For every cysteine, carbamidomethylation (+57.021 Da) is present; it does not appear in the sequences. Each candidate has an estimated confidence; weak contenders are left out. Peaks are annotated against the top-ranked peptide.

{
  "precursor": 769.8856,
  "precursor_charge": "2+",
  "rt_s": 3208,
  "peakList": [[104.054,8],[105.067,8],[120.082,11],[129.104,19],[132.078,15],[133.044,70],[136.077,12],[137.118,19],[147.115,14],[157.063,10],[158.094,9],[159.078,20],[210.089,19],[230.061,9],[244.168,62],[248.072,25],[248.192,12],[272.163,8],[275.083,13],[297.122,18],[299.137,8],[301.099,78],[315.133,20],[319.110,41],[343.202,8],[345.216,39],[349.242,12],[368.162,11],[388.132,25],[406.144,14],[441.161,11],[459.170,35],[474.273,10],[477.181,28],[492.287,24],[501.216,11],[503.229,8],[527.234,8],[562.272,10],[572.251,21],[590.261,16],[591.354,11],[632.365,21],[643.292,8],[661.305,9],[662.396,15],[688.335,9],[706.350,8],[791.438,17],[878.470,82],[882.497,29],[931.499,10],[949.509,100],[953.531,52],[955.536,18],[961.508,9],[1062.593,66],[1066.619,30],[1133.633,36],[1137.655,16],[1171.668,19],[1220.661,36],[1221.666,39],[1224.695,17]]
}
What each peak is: 120.082 -> imm F | 129.104 -> y1-H2O+ | 133.044 -> imm C(cam) | 147.115 -> y1+ | 159.078 -> b2+ | 230.061 -> internal-SC-H2O | 244.168 -> y2+ | 248.072 -> internal-SC | 272.163 -> internal-SAL | 301.099 -> b3-H2O+ | 319.110 -> b3+ | 343.202 -> internal-SALA | 345.216 -> y3+ | 388.132 -> b4-H2O+ | 406.144 -> b4+ | 459.170 -> b5-H2O+ | 474.273 -> y4-H2O+ | 477.181 -> b5+ | 492.287 -> y4+ | 562.272 -> a6+ | 572.251 -> b6-H2O+ | 590.261 -> b6+ | 591.354 -> y5+ | 643.292 -> b7-H2O+ | 661.305 -> b7+ | 662.396 -> y6+ | 791.438 -> y7+ | 878.470 -> y8+ | 931.499 -> y9-H2O+ | 949.509 -> y9+ | 1062.593 -> y10+ | 1133.633 -> y11+ | 1220.661 -> y12+ | 1221.666 -> y12+ 13C
Peptide: ASCSALASEAVFTPK [0.99]
Modified residues: only the fixed ones
Elemental formula: C66H107N17O23S
Monoisotopic mass: 1537.7446 Da
Share of listed intensity explained: 69%
Backbone bonds with an ion: 13 of 14
Residues whose order the peaks leave open: A1-S2

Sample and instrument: This sample is of Homo sapiens origin. Conditions of this sample: extract: whole proteome; method: triplex SILAC (light/medium/heavy), basic reversed-phase fractionation, Q Exactive; silac mix: light lenalidomide 1 uM, medium lenalidomide 10 uM, heavy DMSO; fraction: 01. Dissociation method: HCD.